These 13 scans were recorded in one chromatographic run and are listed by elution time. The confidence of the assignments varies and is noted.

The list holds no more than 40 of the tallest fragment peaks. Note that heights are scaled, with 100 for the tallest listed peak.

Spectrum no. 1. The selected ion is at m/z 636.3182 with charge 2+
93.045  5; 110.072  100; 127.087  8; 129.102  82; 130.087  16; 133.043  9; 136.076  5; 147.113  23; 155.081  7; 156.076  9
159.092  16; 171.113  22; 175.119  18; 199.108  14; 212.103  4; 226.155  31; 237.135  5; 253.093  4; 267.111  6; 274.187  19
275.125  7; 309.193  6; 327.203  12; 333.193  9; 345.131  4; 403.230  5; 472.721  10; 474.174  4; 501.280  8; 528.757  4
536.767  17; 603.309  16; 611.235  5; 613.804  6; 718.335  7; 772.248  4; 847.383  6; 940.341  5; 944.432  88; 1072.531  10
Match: TPKPEDAEEVR selected as M+1 0.99
PTMs: none; Calculated mass: 1269.6201 Da; Backbone bonds with an ion: 8 of 10; Protein match: Xaa-Pro dipeptidase (M513_00341, A0A085MN52); Taxon: Trichuris suis
Explained peaks: 175.119 y1, 274.187 y2, 403.230 y3, 603.309 y5, 718.335 y6, 847.383 y7, 944.432 y8, 472.721 y8++, 1072.531 y9, 536.767 y9++, 199.108 b2, 327.203 b3, 309.193 b3-H2O, 171.113 a2

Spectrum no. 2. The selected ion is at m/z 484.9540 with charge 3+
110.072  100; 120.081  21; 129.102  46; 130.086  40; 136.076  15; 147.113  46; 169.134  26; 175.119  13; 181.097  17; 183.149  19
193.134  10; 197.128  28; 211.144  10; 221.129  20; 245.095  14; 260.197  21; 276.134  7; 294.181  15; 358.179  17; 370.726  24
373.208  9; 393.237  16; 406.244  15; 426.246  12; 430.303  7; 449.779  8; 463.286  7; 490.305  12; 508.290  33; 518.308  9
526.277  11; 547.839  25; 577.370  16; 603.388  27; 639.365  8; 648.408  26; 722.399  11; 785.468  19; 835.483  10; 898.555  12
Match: M[Oxidation]PLPVIHAFGILK selected as M+1 0.95
PTMs: oxidation on M1; Calculated mass: 1450.8370 Da; Backbone bonds with an ion: 9 of 12; Protein match: fumarate hydratase (M514_11547, A0A085N670); Taxon: Trichuris suis
Explained peaks: 147.113 y1, 260.197 y2, 430.303 y4, 577.370 y5, 648.408 y6, 785.468 y7, 393.237 y7++, 898.555 y8, 449.779 y8++, 547.839 y10++, 245.095 b2, 358.179 b3, 129.102 y1-H2O, 130.086 y1-NH3, 181.097 b2-CH4SO, 294.181 b3-CH4SO, 490.305 b5-CH4SO, 603.388 b6-CH4SO, 463.286 p-CH4SO+++, 169.134 internal PV-CO, 183.149 internal PL-CO, 197.128 internal PV, 211.144 internal PL, 276.134 internal AFG, 518.308 internal PVIHA, 110.072 H immonium, 120.081 F immonium

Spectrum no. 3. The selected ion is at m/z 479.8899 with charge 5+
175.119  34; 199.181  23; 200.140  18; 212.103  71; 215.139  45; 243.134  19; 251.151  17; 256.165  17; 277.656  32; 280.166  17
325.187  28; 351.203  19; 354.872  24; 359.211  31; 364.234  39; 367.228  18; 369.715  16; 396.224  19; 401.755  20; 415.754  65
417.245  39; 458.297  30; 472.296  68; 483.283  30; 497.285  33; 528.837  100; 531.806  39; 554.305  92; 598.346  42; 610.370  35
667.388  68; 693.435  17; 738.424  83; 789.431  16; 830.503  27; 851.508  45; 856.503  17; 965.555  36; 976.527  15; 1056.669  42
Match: LIHVNRPILYIPNLAIHLER selected as M+1 0.99
PTMs: none; Calculated mass: 2393.4060 Da; Backbone bonds with an ion: 14 of 19
Explained peaks: 175.119 y1, 417.245 y3, 554.305 y4, 277.656 y4++, 667.388 y5, 738.424 y6, 369.715 y6++, 851.508 y7, 965.555 y8, 483.283 y8++, 531.806 y9++, 354.872 y9+++, 364.234 b3, 367.228 b6++, 830.503 b7, 415.754 b7++, 472.296 b8++, 1056.669 b9, 528.837 b9++, 610.370 b10++, 199.181 a2, 212.103 internal PN, 215.139 internal LE-CO, 243.134 internal LE, 251.151 internal IH, 325.187 internal IPN, 396.224 internal PNLA

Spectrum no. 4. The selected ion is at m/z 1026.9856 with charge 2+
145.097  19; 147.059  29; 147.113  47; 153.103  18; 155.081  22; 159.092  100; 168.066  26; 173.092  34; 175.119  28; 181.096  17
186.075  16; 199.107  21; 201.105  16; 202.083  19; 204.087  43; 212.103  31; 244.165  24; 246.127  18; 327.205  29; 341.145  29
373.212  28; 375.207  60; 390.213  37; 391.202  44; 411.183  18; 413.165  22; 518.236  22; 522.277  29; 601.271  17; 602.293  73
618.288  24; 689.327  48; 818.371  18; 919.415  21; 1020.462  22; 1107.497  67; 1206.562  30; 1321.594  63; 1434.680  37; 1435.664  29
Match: TALSNMIDVSTTESPDGWK selected as M+1 0.99
PTMs: none; Calculated mass: 2050.9517 Da; Backbone bonds with an ion: 13 of 18
Explained peaks: 147.113 y1, 390.213 y3, 602.293 y5, 689.327 y6, 818.371 y7, 919.415 y8, 1020.462 y9, 1107.497 y10, 1206.562 y11, 1321.594 y12, 1434.680 y13, 173.092 b2, 373.212 b4, 618.288 b6, 155.081 b2-H2O, 601.271 b6-NH3, 145.097 a2, 202.083 internal SN, 159.092 W immonium

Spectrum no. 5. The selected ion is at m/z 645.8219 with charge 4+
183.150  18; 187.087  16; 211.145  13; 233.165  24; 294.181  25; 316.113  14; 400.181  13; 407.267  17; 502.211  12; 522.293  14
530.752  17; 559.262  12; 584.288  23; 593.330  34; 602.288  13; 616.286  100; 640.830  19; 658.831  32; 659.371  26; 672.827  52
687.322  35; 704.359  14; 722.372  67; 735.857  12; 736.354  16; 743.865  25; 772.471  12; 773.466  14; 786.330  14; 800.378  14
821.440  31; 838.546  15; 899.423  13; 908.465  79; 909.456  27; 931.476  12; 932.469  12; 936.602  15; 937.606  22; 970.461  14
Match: AAPPHM[Oxidation]DRNPVGNLWSVEADLFK 0.75
Explained peaks: 294.181 y2, 407.267 y3, 522.293 y4, 593.330 y5, 722.372 y6, 821.440 y7, 908.465 y8, 687.322 b13++, 743.865 b14++, 704.359 y6-H2O, 316.113 internal EAD

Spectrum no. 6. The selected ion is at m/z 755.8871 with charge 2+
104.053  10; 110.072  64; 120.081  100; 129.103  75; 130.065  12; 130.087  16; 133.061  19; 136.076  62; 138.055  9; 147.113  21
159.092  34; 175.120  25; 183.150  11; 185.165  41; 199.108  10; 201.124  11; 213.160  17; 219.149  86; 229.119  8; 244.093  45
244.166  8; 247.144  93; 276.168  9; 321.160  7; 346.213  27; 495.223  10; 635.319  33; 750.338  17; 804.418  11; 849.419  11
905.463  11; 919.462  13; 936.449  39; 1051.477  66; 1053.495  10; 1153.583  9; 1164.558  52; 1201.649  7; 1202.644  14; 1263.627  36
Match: FVVIDSVDEMVTR selected as M+1 0.99
PTMs: none; Calculated mass: 1508.7545 Da; Backbone bonds with an ion: 8 of 12; Protein match: Succinate-CoA ligase subunit beta (M514_27026, A0A085MUB0); Taxon: Trichuris suis
Explained peaks: 175.120 y1, 276.168 y2, 635.319 y5, 849.419 y7, 936.449 y8, 1051.477 y9, 1164.558 y10, 1263.627 y11, 247.144 b2, 346.213 b3, 219.149 a2, 185.165 internal VI-CO, 201.124 internal VT, 213.160 internal VI, 229.119 internal ID, 104.053 M immonium, 120.081 F immonium

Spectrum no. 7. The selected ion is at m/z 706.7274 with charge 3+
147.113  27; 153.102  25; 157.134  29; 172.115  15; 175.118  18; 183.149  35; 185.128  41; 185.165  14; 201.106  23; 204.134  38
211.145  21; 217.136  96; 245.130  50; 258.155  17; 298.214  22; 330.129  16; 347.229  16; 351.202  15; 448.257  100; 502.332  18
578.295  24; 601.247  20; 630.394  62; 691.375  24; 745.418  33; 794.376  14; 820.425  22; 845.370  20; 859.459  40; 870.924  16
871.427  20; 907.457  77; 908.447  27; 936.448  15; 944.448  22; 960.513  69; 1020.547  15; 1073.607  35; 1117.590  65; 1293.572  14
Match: ALLVTNTSSLPLSEIC[Carbamidomethyl]ASLK selected as M+1 0.95
PTMs: carbamidomethylation on C16; Calculated mass: 2116.1450 Da; Backbone bonds with an ion: 10 of 19; Protein match: PDZ domain-containing protein (M514_17550, A0A085NL54); Taxon: Trichuris suis
Explained peaks: 147.113 y1, 347.229 y3, 578.295 y5, 691.375 y6, 820.425 y7, 907.457 y8, 1020.547 y9, 1117.590 y10, 185.128 b2, 298.214 b3, 157.134 a2

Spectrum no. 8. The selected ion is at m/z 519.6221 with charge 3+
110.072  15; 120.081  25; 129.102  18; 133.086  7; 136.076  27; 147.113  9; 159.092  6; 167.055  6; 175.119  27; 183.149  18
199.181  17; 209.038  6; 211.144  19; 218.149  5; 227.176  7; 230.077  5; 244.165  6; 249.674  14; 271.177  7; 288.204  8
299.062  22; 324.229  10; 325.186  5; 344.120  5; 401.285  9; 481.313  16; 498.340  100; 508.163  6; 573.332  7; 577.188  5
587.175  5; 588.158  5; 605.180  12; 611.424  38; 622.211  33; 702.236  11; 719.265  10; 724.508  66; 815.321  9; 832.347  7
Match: YDNDNPLIIPLLR selected as M+1 0.99
PTMs: none; Calculated mass: 1554.8406 Da; Backbone bonds with an ion: 9 of 12
Explained peaks: 175.119 y1, 288.204 y2, 401.285 y3, 498.340 y4, 249.674 y4++, 611.424 y5, 724.508 y6, 508.163 b4, 622.211 b5, 719.265 b6, 832.347 b7, 271.177 y2-NH3, 481.313 y4-NH3, 605.180 b5-NH3, 702.236 b6-NH3, 815.321 b7-NH3, 183.149 internal PL-CO, 199.181 internal LI-CO, 211.144 internal PL, 227.176 internal LI, 230.077 internal DN, 324.229 internal PLI, 325.186 internal NPL, 344.120 internal NDN, 136.076 Y immonium

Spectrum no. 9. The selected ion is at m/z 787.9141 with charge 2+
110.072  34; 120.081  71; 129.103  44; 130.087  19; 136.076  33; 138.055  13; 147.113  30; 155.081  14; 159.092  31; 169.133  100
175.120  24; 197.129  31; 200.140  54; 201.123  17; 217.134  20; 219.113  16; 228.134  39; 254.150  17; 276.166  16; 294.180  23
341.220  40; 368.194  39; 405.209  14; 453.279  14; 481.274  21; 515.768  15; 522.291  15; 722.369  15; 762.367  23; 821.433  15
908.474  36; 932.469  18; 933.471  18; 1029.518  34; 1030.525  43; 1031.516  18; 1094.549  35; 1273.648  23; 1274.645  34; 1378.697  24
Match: PVGNLWSVEADLFK 0.99
PTMs: none; Calculated mass: 1573.8140 Da; Backbone bonds with an ion: 10 of 13; Protein match: Tyrosinase copper-binding domain-containing protein (M513_03173, A0A085N949); Taxon: Trichuris suis
Explained peaks: 147.113 y1, 294.180 y2, 522.291 y4, 722.369 y6, 821.433 y7, 908.474 y8, 1094.549 y9, 1378.697 y12, 197.129 b2, 254.150 b3, 368.194 b4, 481.274 b5, 129.103 y1-H2O, 130.087 y1-NH3, 169.133 a2, 453.279 a5, 200.140 internal NL-CO, 228.134 internal NL, 120.081 F immonium, 159.092 W immonium

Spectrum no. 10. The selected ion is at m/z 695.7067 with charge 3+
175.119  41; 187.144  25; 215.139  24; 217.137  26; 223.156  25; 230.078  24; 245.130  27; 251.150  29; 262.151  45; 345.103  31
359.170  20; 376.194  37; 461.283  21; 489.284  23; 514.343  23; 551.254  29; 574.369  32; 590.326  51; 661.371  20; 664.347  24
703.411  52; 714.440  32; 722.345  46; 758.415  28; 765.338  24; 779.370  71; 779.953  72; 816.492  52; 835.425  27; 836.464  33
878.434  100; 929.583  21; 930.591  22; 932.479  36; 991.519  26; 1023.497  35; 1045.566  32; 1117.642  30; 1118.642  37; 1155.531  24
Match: HLVDQELMGMLIELAKSR selected as M+2 0.99
PTMs: none; Calculated mass: 2082.0966 Da; Backbone bonds with an ion: 12 of 17; Protein match: Glucose-6-phosphate isomerase (M513_06373, A0A085M671); Taxon: Trichuris suis
Explained peaks: 175.119 y1, 262.151 y2, 461.283 y4, 574.369 y5, 703.411 y6, 816.492 y7, 929.583 y8, 1117.642 y10, 251.150 b2, 722.345 b6, 835.425 b7, 1023.497 b9, 223.156 a2, 930.591 y8 M+1, 1118.642 y10 M+1

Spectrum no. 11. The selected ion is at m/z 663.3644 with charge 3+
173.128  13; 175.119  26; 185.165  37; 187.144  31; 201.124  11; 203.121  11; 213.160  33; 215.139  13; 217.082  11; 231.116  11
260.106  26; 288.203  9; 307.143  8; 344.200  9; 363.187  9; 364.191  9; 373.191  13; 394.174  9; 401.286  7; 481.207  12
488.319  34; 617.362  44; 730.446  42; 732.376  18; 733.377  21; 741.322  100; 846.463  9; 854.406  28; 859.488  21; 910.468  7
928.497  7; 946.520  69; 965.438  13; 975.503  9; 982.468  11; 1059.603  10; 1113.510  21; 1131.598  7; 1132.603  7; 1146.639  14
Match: TLGNAGLDVSISELESIIR selected as M+1 0.98
PTMs: none; Calculated mass: 1986.0633 Da; Backbone bonds with an ion: 11 of 18
Explained peaks: 175.119 y1, 288.203 y2, 401.286 y3, 488.319 y4, 617.362 y5, 730.446 y6, 859.488 y7, 946.520 y8, 1059.603 y9, 1146.639 y10, 215.139 b2, 910.468 b10-H2O, 187.144 a2, 173.128 internal SI-CO, 201.124 internal SI, 217.082 internal SE

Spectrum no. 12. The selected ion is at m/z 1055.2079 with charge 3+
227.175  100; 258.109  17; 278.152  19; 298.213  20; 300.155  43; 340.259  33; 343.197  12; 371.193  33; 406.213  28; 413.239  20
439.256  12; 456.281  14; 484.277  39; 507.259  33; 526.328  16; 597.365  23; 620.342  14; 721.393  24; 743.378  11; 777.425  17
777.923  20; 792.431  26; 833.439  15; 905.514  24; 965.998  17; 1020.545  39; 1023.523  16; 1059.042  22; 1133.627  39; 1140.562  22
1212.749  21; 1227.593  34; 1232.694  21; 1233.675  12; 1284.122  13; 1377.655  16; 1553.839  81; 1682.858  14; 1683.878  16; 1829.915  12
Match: LILADALC[Propionamide]YADTFEPSHVIDIATLTGAMK 0.90
PTMs: propionamide on C8; Calculated mass: 3162.5981 Da; Backbone bonds with an ion: 22 of 28
Explained peaks: 278.152 y2, 406.213 y4, 507.259 y5, 620.342 y6, 721.393 y7, 792.431 y8, 905.514 y9, 1020.545 y10, 1133.627 y11, 1232.694 y12, 1553.839 y15, 777.425 y15++, 1682.858 y16, 1829.915 y17, 965.998 y18++, 1023.523 y19++, 1059.042 y20++, 1140.562 y21++, 1227.593 y22++, 1284.122 y23++, 227.175 b2, 340.259 b3, 526.328 b5, 597.365 b6, 833.439 y16-NH3++, 258.109 internal ADA, 298.213 internal ILA, 300.155 internal LAD, 343.197 internal LTGA, 371.193 internal LADA, 413.239 internal ILAD, 777.923 y15++ M+1

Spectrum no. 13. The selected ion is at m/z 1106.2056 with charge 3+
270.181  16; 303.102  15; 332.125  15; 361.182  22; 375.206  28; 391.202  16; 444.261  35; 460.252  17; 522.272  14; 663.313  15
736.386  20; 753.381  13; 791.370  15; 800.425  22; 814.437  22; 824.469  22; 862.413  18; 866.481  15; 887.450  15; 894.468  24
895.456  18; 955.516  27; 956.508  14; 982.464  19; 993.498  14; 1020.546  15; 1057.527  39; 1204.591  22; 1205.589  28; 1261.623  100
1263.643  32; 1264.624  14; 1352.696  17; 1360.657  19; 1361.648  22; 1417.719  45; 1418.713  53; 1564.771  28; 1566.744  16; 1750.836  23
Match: AFMEALQAGADISM[Oxidation]IGQFGVGFYSAYLVADR selected as M+2 0.85 or AFMEALQAGADISM[Oxidation]IGQ[Deamidated]FGVGFYSAYLVADR selected as M+1 0.05
PTMs: oxidation on M14; Calculated mass: 3313.5788 Da; Backbone bonds with an ion: 13 of 30; Protein match: Heat shock protein 90 (M513_04276, A0A085NQG7); Taxon: Trichuris suis
Explained peaks (best match): 361.182 y3, 460.252 y4, 736.386 y6, 894.468 y8, 1057.527 y9, 1204.591 y10, 1261.623 y11, 1417.719 y13, 1564.771 y14, 1418.713 y27++, 663.313 b6, 791.370 b7, 862.413 b8, 1750.836 b17, 332.125 internal MEA, 1205.589 y10 M+1

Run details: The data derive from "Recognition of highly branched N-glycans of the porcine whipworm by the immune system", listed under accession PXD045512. The sample was taken from Trichuris suis. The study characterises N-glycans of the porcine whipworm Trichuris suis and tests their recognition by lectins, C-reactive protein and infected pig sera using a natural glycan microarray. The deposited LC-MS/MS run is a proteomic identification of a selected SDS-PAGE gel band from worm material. SDS-PAGE band excised, reduced, alkylated, in-gel trypsin digestion; nano-LC on Acclaim PepMap C18 (25 cm) with acetonitrile/formic acid gradient; Q Exactive HF Orbitrap, positive mode, top-10 HCD data-dependent acquisition. Digestion: trypsin.